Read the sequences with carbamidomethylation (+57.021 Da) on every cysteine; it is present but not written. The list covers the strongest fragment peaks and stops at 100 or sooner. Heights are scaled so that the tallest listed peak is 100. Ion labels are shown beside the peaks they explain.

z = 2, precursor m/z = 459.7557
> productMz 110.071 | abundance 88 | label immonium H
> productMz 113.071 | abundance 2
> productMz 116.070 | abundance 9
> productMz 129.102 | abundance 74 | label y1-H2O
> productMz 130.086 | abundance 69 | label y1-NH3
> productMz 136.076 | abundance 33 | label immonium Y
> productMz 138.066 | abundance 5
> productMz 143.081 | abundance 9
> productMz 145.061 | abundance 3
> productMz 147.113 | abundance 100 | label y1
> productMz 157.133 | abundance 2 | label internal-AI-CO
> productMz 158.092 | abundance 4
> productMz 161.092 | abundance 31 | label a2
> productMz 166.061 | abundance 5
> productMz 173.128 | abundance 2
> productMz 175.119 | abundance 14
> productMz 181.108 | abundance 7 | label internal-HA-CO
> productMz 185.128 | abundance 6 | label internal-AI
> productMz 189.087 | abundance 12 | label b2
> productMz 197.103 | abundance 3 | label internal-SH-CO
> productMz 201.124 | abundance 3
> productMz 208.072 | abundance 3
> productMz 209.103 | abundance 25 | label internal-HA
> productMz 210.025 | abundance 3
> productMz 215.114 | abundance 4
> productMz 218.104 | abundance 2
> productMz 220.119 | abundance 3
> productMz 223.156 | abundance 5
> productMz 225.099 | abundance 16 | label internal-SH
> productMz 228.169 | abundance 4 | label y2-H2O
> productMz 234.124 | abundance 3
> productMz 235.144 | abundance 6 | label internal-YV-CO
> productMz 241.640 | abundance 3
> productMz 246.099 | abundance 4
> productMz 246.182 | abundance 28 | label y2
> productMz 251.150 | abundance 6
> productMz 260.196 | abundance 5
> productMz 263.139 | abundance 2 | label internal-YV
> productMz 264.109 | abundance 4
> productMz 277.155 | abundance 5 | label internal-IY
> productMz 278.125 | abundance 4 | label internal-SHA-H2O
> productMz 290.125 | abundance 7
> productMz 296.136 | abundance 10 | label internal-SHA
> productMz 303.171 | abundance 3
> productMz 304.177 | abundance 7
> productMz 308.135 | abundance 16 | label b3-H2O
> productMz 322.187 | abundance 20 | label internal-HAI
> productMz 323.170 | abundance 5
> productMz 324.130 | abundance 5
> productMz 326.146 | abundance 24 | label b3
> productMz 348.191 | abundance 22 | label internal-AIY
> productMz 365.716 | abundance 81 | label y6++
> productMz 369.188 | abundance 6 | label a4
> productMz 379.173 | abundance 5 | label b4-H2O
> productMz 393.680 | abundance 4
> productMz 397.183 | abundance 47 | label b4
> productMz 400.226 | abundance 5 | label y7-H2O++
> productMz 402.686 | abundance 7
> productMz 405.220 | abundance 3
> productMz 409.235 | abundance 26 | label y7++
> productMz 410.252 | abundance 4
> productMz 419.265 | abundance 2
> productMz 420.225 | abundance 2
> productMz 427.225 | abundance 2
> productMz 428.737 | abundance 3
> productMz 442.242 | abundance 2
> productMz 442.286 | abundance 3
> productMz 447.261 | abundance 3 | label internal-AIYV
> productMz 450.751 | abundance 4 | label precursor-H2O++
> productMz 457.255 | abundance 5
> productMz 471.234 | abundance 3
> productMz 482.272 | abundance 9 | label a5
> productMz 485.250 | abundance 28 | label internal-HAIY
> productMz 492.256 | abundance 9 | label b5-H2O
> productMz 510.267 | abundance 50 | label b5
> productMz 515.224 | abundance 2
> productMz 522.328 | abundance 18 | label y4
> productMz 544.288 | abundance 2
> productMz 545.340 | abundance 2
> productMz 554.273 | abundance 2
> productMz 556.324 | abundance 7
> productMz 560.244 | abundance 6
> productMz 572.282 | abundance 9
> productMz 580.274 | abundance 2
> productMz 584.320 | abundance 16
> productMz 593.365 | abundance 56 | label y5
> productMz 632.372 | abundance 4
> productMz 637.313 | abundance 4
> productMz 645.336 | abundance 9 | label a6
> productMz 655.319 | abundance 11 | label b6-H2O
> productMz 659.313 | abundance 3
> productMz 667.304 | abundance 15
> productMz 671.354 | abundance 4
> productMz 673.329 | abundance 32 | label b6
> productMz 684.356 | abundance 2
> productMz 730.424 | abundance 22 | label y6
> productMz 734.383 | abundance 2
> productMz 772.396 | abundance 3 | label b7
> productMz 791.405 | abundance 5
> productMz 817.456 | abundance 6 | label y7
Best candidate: TSHAIYVK 99%
Molecular formula: C42H67N11O12
Calculated monoisotopic mass: 917.4971 Da
Matched intensity: 80%
Bond coverage: 7 of 7
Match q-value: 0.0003
Precursor neutral mass: 917.497 Da
Order taken from the database: none

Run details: The peptides come from proteins digested with trypsin. For these measurements the instrument was Orbitrap Exploris 480 and fragmentation was done by HCD.